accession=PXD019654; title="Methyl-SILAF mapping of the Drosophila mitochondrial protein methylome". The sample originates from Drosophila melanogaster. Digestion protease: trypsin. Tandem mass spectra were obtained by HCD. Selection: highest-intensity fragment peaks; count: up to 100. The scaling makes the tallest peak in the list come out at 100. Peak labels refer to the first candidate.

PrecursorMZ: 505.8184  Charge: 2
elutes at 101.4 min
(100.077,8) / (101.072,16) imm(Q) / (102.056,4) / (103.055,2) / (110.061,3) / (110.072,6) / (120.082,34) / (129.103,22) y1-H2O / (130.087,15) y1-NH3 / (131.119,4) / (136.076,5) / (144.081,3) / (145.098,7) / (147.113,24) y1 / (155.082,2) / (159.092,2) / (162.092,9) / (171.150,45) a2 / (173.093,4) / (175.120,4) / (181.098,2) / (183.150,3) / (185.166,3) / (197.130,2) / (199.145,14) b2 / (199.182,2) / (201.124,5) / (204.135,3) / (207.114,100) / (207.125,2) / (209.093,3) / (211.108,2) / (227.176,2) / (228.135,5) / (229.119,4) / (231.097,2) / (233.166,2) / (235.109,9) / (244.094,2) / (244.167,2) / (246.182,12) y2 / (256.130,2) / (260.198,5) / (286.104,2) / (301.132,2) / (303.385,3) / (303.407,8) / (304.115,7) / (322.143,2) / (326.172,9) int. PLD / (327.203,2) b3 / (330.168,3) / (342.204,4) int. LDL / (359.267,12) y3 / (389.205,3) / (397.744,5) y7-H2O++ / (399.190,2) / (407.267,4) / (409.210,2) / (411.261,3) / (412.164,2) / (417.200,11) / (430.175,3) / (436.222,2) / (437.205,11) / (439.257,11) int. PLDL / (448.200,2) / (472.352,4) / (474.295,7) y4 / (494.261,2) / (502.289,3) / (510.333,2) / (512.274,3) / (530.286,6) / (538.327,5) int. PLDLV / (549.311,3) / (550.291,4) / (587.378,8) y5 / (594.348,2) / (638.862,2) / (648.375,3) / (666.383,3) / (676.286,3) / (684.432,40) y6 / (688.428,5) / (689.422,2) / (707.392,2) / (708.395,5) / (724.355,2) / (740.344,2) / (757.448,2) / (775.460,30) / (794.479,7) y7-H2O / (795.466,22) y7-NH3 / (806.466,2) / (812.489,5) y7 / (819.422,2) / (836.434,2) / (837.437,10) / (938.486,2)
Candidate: VVQPLDLVK, probability 99%
Modifications: none; Monoisotopic mass: 1009.6172 Da; Error: +5.0 ppm; Share of listed intensity explained: 39%; Protein: Mitochondrial 2-oxoglutarate/malate carrier protein (Dmel\CG1907, Q9VAJ9); Protein positions: 34-42